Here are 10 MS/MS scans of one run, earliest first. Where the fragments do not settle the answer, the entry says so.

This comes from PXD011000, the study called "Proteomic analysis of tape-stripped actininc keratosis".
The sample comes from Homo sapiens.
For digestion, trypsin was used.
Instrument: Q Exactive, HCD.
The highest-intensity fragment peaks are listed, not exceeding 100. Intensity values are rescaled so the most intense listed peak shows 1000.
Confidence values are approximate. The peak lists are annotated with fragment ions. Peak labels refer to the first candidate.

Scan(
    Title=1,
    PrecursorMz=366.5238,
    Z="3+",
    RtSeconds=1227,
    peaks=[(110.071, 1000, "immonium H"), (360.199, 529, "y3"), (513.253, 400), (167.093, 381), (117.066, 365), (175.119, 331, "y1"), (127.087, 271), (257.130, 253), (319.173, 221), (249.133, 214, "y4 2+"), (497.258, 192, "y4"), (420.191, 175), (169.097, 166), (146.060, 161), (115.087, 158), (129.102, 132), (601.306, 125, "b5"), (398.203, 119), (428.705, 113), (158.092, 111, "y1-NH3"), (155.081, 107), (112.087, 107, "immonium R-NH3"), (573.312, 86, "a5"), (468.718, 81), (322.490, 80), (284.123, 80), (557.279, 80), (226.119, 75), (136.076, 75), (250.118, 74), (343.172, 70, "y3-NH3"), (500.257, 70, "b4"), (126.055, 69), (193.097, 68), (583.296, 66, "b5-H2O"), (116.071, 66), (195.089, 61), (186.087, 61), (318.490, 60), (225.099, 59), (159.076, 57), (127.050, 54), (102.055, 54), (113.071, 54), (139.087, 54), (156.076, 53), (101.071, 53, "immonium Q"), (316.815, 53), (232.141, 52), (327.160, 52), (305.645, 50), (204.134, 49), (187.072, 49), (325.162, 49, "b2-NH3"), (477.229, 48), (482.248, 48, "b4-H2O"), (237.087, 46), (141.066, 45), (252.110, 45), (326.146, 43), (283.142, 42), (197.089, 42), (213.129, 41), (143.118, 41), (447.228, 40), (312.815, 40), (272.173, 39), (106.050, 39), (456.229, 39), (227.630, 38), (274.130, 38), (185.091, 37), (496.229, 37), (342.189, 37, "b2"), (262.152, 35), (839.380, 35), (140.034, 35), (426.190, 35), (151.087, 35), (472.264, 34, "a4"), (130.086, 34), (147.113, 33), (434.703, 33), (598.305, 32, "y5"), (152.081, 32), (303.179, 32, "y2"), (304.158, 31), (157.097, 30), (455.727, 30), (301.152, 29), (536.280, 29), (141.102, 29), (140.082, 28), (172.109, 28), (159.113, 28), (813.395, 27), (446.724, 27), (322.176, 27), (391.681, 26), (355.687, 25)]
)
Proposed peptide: [Carbamidomethyl]-RQGTTHGQR
Conf.: 0.40

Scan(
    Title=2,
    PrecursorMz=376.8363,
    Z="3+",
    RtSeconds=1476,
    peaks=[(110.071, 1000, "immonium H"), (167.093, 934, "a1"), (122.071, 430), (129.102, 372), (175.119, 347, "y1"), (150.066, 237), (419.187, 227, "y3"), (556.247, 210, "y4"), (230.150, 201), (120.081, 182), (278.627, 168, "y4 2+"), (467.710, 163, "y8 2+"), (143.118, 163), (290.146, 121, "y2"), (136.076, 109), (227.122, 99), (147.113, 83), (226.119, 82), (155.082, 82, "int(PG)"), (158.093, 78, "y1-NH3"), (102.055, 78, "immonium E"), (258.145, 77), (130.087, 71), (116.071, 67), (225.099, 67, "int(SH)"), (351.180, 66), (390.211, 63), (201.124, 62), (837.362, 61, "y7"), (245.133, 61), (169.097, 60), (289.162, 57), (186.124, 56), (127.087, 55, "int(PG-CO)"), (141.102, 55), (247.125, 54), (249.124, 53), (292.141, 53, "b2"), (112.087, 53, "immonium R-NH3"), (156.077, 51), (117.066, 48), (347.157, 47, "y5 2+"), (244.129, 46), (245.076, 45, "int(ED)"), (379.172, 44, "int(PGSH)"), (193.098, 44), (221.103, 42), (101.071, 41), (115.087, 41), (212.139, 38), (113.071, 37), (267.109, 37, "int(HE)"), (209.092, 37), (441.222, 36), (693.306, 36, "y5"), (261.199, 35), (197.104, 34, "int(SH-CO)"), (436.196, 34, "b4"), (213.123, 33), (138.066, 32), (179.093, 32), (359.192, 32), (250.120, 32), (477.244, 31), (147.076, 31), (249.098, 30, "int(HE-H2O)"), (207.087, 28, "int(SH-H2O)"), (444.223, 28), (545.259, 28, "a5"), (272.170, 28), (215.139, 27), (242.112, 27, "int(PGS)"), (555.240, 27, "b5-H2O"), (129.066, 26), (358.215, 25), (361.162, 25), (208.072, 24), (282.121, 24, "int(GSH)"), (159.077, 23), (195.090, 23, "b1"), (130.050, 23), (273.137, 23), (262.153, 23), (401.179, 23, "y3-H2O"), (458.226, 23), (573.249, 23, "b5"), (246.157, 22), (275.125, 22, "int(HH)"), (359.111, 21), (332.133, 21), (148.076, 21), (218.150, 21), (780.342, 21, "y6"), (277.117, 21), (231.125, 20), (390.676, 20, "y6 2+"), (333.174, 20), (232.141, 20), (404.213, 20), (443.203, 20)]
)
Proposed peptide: [Carbamidomethyl]-HPGSHHEDR
Conf.: 0.70
Not ruled out: H[Carbamidomethyl]PGSHHEDR [0.20]
Same sequence; the site is what is uncertain.

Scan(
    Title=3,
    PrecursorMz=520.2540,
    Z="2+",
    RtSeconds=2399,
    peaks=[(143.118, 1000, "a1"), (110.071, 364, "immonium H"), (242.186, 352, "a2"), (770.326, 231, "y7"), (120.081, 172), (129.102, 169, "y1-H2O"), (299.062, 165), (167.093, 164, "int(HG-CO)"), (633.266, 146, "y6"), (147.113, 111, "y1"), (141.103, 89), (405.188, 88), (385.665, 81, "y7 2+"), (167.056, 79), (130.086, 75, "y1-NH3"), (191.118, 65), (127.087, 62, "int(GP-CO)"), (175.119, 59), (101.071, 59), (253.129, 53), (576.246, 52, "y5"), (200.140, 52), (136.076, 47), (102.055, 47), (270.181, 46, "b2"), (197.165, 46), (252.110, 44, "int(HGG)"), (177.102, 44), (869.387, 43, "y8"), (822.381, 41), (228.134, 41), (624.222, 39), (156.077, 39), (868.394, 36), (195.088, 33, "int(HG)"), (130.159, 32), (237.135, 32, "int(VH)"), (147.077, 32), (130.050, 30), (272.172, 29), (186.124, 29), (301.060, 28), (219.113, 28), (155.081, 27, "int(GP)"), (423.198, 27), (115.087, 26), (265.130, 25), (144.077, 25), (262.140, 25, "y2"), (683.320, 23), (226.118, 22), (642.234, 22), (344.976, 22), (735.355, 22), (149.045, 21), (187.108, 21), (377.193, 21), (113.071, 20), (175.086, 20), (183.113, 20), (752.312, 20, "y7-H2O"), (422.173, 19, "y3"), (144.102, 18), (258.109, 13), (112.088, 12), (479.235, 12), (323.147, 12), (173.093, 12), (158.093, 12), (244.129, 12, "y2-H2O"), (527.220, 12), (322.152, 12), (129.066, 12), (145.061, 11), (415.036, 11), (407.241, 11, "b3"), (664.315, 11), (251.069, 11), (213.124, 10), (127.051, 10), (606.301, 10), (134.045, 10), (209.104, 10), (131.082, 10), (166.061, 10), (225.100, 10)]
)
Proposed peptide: [Carbamidomethyl]-LVHGGPC[Carbamidomethyl]DK
Conf.: 0.85
PTMs: carbamidomethylation on the N-terminus and carbamidomethylation on C7

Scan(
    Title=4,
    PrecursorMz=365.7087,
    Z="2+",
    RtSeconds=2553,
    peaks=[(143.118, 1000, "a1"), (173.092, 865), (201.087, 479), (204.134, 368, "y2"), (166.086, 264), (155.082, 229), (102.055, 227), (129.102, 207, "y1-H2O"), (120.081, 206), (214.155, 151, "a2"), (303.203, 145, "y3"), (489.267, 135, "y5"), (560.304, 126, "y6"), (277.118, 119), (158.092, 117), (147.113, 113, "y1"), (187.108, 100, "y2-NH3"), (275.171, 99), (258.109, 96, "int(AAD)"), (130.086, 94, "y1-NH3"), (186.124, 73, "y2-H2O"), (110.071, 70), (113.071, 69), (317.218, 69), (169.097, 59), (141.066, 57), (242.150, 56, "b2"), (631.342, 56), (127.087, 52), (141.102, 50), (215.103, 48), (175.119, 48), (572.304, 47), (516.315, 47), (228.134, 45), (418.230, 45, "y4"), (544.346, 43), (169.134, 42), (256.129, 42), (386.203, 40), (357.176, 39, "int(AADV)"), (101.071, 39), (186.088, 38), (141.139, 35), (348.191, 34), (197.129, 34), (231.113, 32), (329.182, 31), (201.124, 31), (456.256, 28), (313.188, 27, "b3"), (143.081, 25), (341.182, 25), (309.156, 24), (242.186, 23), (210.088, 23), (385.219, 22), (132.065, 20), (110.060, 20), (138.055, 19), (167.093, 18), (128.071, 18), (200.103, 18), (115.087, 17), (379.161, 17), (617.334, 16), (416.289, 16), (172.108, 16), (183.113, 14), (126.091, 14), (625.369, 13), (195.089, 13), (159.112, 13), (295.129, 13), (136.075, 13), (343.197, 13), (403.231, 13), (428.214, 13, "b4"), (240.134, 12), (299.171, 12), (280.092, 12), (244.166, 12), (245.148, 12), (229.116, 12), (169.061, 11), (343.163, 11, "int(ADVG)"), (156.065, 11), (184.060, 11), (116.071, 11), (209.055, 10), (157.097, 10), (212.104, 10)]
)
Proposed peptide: [Carbamidomethyl]-LAADVGK
Conf.: 0.75

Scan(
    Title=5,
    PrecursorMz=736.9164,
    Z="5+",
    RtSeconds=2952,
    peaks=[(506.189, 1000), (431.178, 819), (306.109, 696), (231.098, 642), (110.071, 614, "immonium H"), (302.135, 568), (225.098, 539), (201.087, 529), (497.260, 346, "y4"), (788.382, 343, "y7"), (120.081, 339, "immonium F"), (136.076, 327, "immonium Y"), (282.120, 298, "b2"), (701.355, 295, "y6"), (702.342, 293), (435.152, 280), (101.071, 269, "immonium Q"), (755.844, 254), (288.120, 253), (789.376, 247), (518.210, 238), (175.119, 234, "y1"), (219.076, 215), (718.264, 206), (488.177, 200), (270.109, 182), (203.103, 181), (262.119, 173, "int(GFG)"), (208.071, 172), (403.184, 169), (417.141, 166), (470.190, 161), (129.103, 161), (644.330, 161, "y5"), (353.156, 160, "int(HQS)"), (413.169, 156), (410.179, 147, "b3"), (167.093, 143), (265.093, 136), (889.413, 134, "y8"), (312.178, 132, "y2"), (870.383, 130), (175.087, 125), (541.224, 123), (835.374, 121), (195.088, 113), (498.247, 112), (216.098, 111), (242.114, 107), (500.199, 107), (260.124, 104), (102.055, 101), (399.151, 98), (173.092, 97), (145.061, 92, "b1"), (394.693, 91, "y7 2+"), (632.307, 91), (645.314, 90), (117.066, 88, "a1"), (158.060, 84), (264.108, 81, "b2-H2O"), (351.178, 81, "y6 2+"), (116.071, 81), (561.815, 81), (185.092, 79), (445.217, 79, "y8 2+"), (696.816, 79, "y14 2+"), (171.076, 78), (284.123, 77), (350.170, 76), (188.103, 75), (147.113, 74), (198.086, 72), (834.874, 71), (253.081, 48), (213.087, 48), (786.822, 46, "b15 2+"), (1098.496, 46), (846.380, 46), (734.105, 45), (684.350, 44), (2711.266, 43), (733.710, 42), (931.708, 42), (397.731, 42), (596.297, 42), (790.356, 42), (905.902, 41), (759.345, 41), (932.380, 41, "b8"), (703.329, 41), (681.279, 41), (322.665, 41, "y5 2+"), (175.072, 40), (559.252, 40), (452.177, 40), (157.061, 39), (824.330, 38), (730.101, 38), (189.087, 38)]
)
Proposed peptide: [Carbamidomethyl]-SHQSSYGQHGSGSSQSSGYGQHGSSSGQTSGFGQHR
Conf.: 0.30
Not ruled out: SH[Carbamidomethyl]QSSYGQHGSGSSQSSGYGQHGSSSGQTSGFGQHR [0.10]
Same sequence; the site is what is uncertain.

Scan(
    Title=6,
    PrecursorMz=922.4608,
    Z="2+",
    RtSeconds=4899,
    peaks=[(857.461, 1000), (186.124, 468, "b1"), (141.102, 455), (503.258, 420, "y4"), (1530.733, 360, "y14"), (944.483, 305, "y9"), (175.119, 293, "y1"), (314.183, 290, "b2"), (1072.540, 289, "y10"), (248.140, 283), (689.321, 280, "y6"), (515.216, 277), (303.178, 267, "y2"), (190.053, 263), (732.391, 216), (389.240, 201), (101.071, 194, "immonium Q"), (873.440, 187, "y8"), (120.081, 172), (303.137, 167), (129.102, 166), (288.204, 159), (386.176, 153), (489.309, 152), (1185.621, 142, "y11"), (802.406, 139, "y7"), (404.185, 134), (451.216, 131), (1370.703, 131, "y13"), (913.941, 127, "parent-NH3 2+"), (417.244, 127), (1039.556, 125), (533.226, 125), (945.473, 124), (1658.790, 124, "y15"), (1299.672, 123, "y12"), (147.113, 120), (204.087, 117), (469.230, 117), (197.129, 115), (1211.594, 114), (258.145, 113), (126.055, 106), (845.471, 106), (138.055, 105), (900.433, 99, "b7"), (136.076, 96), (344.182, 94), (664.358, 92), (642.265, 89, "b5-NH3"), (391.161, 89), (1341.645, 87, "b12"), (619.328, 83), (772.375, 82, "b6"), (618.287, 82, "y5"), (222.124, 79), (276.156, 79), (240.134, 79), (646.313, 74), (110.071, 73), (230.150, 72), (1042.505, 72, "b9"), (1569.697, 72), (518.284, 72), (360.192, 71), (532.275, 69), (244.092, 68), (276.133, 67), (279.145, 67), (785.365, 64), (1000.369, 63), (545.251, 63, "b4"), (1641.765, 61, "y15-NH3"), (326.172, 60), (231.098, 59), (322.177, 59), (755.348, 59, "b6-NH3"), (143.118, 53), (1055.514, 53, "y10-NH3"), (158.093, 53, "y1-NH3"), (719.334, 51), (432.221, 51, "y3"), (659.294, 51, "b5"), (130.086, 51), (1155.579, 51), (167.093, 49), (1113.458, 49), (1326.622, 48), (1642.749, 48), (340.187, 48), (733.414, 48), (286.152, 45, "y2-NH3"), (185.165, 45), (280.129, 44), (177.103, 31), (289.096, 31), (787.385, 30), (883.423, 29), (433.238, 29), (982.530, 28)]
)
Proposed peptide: [Carbamidomethyl]-KQC[Carbamidomethyl]ANLQAAIADAEQR
Conf.: 0.85
PTMs: carbamidomethylation on the N-terminus and carbamidomethylation on C3

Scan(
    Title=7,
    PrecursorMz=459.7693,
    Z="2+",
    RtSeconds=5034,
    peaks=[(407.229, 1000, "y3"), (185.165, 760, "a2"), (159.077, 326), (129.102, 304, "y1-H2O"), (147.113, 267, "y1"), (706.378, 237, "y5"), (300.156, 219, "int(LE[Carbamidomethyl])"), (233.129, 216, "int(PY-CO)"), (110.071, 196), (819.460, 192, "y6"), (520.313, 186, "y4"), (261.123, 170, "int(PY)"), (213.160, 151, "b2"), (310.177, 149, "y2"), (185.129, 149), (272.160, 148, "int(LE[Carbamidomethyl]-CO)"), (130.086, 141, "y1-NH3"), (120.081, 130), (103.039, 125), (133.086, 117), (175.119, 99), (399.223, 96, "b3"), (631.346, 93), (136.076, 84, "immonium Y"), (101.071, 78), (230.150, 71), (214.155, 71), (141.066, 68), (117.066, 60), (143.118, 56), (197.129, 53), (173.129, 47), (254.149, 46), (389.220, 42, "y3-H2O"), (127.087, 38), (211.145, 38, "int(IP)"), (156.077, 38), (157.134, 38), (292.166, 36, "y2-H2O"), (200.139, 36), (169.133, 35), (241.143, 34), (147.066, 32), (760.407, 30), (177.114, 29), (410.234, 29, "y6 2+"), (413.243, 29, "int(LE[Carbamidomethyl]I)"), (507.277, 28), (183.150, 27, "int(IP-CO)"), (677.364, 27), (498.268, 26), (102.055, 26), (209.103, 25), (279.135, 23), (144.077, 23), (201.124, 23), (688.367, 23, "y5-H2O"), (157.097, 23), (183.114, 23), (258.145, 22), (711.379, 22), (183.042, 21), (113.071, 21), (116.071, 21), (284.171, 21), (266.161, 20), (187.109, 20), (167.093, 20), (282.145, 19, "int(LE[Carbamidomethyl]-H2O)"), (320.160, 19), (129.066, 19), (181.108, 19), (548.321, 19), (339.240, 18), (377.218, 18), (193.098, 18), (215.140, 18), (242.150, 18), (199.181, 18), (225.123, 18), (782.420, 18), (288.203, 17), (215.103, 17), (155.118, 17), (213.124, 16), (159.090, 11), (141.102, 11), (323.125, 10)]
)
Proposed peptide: VLE[Carbamidomethyl]IPYK
Conf.: 0.90
PTMs: carbamidomethylation on E3

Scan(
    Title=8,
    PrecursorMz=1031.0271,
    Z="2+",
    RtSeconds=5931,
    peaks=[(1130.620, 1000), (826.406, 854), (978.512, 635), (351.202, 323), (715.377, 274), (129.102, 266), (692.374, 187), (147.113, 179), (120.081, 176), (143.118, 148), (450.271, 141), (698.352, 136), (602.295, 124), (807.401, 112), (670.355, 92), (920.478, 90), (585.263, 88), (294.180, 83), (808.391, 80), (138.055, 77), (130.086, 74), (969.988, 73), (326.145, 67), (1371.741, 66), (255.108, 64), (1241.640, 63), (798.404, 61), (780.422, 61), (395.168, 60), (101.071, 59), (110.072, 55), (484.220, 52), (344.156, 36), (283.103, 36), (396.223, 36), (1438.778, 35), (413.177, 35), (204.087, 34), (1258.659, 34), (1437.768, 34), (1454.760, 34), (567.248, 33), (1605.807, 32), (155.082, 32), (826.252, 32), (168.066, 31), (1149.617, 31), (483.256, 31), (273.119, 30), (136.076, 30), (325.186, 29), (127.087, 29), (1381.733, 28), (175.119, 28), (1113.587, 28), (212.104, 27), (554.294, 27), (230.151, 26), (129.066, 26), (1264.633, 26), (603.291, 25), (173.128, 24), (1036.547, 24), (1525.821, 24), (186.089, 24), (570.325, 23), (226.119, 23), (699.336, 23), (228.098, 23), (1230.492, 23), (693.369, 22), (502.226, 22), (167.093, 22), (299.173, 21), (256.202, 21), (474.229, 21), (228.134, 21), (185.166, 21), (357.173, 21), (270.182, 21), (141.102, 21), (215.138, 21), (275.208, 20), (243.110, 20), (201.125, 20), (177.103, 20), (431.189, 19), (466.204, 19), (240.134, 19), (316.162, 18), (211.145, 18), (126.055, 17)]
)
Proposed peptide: no reliable match

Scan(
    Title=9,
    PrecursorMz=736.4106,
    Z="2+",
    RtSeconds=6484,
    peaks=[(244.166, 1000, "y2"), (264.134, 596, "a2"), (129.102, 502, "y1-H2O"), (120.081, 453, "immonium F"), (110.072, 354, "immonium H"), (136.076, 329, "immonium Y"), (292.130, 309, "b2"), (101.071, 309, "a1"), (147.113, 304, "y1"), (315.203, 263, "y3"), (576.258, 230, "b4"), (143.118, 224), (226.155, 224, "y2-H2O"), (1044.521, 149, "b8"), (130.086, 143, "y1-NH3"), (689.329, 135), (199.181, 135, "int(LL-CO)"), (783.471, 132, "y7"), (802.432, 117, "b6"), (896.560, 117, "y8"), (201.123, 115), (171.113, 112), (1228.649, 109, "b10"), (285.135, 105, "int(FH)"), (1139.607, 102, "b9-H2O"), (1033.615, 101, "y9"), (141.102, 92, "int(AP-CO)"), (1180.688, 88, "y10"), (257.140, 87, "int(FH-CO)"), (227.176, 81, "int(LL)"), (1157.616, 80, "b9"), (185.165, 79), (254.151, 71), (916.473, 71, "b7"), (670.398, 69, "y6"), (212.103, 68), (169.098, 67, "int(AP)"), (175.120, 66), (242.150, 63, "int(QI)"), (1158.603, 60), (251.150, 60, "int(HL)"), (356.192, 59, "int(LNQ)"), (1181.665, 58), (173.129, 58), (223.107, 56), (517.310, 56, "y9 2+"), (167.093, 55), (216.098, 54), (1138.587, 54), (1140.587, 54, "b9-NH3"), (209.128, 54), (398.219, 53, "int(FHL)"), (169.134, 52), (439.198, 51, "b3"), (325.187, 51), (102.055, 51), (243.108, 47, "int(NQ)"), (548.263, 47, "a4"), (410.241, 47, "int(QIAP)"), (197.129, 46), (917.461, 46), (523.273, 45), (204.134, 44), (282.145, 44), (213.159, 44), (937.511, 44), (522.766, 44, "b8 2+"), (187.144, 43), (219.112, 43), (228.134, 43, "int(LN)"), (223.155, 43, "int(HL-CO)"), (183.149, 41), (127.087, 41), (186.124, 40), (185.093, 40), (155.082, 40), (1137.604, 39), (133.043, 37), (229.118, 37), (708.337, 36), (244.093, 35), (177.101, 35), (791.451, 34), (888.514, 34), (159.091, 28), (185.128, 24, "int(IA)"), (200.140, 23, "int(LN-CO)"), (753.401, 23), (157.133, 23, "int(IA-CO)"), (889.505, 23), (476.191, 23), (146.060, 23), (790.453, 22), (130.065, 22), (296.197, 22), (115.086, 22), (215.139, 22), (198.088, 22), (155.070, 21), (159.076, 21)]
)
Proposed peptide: [Carbamidomethyl]-AYFHLLNQIAPK
Conf.: 0.70

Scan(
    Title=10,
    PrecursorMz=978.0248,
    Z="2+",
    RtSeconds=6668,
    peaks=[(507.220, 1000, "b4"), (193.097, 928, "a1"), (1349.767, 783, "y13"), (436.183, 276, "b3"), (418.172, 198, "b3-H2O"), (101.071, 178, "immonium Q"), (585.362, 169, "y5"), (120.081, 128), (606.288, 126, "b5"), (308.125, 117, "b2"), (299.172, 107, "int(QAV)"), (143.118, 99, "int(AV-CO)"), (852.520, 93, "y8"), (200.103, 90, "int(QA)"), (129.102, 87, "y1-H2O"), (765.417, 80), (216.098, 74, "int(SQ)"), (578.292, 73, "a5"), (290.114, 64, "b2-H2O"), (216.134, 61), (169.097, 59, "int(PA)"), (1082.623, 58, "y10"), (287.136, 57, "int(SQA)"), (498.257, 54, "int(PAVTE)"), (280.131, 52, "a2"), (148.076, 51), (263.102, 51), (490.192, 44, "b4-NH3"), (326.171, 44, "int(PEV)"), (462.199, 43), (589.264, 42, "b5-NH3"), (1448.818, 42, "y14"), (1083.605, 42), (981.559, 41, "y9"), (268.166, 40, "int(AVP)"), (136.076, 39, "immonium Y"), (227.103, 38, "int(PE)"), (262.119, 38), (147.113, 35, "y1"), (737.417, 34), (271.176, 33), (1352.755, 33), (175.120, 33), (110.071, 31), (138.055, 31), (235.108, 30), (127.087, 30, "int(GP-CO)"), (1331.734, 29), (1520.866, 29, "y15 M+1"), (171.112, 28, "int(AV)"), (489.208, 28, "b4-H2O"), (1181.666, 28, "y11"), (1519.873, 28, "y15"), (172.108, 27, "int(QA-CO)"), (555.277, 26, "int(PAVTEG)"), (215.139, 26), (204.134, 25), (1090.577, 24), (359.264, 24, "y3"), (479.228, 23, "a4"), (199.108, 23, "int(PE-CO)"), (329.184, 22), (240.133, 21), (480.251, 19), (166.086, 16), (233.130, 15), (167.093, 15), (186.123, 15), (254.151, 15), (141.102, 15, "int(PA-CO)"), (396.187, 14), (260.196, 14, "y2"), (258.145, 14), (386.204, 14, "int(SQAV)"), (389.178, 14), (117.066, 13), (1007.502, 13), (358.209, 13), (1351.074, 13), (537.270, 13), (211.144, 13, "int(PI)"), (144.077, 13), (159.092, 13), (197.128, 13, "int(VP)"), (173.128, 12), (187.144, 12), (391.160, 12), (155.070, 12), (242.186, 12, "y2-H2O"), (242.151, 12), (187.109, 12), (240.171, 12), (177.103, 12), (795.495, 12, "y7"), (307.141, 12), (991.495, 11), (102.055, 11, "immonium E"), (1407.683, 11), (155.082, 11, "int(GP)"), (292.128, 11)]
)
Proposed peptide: [Carbamidomethyl]-YSQAVPAVTEGPIPEVLK
Conf.: 0.70